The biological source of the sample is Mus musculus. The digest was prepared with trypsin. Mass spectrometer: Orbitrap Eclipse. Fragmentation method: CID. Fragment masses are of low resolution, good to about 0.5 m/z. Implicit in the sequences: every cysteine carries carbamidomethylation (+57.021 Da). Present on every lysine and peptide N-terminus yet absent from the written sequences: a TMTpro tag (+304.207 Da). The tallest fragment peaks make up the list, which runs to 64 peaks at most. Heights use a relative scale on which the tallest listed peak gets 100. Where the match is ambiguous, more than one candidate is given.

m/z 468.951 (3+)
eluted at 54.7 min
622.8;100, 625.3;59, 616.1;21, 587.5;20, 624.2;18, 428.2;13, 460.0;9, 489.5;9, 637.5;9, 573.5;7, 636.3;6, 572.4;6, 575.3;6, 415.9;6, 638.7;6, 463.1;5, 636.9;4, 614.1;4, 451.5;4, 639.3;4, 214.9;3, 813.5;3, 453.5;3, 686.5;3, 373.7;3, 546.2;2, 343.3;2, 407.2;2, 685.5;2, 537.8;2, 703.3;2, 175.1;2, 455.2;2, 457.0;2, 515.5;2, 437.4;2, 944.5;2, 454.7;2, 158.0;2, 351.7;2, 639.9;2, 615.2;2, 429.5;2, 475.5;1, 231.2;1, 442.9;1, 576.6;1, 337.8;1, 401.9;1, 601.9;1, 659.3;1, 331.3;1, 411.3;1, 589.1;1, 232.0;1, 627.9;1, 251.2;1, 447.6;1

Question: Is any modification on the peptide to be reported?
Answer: None to report.

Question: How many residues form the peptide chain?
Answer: Peptide length = 10 residues.

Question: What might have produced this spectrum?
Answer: RAGLQFPVGR
Match confidence: 99%

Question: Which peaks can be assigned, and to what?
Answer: b9²⁺ (616.1) | b8²⁺ (587.5) | y4 (428.2) | b6²⁺ (489.5) | b3-NH3 (572.4) | y5 (575.3) | b5²⁺ (415.9) | parent-H2O³⁺ (463.1) | b5-NH3 (813.5) | b4-NH3 (685.5) | b7²⁺ (537.8) | y6 (703.3) | y1 (175.1)

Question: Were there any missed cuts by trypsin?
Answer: 1 (after R1).

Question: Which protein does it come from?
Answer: Histone H2A type 1-B (H2ac4, C0HKE1), residues 21 to 30 (shared; other genes: 12).

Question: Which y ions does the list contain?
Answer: y1, y4, y5 and y6.

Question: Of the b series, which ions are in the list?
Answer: b5, b6, b7, b8 and b9.